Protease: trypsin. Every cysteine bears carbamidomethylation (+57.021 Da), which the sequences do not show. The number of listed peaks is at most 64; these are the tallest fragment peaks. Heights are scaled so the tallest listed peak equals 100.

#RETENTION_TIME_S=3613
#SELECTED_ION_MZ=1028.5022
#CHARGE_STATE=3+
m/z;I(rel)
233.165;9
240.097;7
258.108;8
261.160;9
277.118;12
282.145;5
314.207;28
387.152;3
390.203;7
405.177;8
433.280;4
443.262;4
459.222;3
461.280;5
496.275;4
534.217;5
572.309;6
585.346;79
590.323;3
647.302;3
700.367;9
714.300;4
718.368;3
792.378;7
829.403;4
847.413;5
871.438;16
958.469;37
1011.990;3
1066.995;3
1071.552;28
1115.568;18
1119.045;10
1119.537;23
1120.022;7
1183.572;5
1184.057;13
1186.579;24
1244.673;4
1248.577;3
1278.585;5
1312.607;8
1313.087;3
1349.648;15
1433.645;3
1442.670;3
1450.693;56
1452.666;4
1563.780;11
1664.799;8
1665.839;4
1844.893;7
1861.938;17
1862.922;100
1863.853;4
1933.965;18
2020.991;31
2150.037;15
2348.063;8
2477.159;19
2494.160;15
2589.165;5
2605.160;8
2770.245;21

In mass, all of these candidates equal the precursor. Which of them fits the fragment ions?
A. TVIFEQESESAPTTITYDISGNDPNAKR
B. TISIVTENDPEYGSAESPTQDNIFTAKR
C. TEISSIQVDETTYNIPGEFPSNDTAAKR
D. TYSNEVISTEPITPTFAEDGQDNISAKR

A
The number of matched b and y ions is 23 for A, 1 for B, 0 for C and 3 for D.

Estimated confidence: high
Fragment assignments:
  233.165 internal-IF-CO
  240.097 internal-EQ-H2O
  258.108 internal-EQ
  261.160 internal-IF
  277.118 internal-FE
  314.207 b3
  387.152 internal-EQE
  390.203 internal-IFE
  405.177 internal-FEQ
  433.280 a4
  443.262 b4-H2O
  461.280 b4
  534.217 internal-FEQE
  572.309 b5-H2O
  585.346 y5
  590.323 b5
  700.367 y6
  718.368 b6
  829.403 b7-H2O
  847.413 b7
  871.438 y8
  958.469 y9
  1066.995 y20-NH3++
  1071.552 y10
  1119.045 y21++
  1183.572 y22++
  1186.579 y11
  1349.648 y12
  1433.645 y13-NH3
  1450.693 y13
  1563.780 y14
  1664.799 y15
  1844.893 y17-H2O
  1862.922 y17
  1933.965 y18
  2020.991 y19
  2150.037 y20
  2348.063 y22-H2O
  2477.159 y23-NH3
  2494.160 y23
  2605.160 y24-H2O
  2770.245 y25